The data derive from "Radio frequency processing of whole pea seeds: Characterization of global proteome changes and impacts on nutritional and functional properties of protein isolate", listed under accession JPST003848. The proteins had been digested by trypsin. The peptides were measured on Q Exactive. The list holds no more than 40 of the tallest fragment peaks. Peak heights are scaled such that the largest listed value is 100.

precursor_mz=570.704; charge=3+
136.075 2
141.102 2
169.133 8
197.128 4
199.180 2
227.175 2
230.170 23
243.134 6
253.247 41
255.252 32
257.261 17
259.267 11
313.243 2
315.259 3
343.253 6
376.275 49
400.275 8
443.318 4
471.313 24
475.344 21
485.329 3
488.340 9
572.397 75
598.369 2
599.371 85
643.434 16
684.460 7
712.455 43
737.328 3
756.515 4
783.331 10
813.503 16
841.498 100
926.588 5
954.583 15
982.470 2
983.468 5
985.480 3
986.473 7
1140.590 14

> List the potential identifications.
1. (+229.16)-LGAQLEILAPVK(+229.16), 0.99

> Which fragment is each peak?
internal PV-CO (169.133); internal PV (197.128); internal IL-CO (199.180); internal IL (227.175); intact tag (230.170); internal LE (243.134); a1+ (315.259); b1+ (343.253); y1+ (376.275); b2+ (400.275); a3+ (443.318); b3+ (471.313); y2+ (475.344); y3+ (572.397); b4+ (599.371); y4+ (643.434); a5+ (684.460); b5+ (712.455); y5+ (756.515); a6+ (813.503); b6+ (841.498); a7+ (926.588); b7+ (954.583)

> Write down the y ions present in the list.
y1, y2, y3, y4 and y5.

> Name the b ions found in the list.
b1, b2, b3, b4, b5, b6 and b7.